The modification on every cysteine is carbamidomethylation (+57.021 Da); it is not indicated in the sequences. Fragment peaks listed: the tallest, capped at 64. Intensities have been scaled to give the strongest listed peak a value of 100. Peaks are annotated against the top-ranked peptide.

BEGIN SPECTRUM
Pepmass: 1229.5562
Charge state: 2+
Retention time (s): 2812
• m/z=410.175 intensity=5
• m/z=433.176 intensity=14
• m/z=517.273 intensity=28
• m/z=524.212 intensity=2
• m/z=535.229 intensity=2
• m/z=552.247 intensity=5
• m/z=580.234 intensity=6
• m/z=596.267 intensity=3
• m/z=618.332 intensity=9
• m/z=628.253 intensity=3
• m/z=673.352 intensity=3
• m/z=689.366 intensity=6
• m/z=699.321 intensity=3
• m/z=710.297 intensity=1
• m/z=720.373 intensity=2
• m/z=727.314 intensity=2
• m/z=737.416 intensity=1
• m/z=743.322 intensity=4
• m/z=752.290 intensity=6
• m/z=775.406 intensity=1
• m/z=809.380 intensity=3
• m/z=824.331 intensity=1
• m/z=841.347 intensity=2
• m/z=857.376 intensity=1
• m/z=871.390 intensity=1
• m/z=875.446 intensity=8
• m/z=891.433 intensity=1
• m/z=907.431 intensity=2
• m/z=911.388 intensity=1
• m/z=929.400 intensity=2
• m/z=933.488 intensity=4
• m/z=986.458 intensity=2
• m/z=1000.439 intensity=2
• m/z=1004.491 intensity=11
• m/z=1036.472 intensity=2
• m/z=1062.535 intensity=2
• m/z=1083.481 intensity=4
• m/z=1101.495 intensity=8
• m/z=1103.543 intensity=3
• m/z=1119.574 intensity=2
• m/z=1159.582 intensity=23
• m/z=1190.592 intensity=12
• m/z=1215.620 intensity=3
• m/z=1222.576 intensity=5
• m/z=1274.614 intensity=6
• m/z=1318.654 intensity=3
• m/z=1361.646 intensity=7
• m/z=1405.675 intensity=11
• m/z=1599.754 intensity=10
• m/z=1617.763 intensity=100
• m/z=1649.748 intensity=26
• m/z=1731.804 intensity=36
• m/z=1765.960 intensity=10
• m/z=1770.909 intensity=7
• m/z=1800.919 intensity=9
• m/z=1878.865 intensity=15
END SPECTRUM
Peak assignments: y(4) at 517.27; y(5) at 618.33; y(6) at 689.37; y(7) at 875.45; y(8) at 1004.49; y(9) at 1103.54; y(10) at 1190.59; y(11) at 1318.65; y(12) at 1405.68; y(14) at 1617.76; y(14)^2 at 809.38; y(15) at 1731.80; y(16) at 1878.87; b(3) at 433.18; b(4) at 580.23; b(5) at 727.31; b(6) at 841.35; y(8)-18 at 986.46; y(14)-18 at 1599.75; b(6)-17 at 824.33; a(4) at 552.25; a(5) at 699.32; internal-DFF at 410.18
Best candidate: W[Dioxidation]VDFFNPDSQSVEWATPWSK
Chance of being right: 85%
Mods: dioxidation on W1; Molecular formula: C115H152N26O35; Calculated monoisotopic mass: 2457.0913 Da; Mass error: +2.6 ppm; Intensity explained: 65%; Bonds covered: 13 of 19; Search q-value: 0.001; Order taken from the database: W1-D3, P7-D8, P17-K20

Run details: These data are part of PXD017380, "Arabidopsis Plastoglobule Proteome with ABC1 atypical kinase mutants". Taxonomy: Arabidopsis thaliana. The sample: strain: Col-0; time: 2.5 weeks growth; medium: soil, 16 hour photoperiod. Proteins were cut into peptides with trypsin. Data acquired on Q Exactive.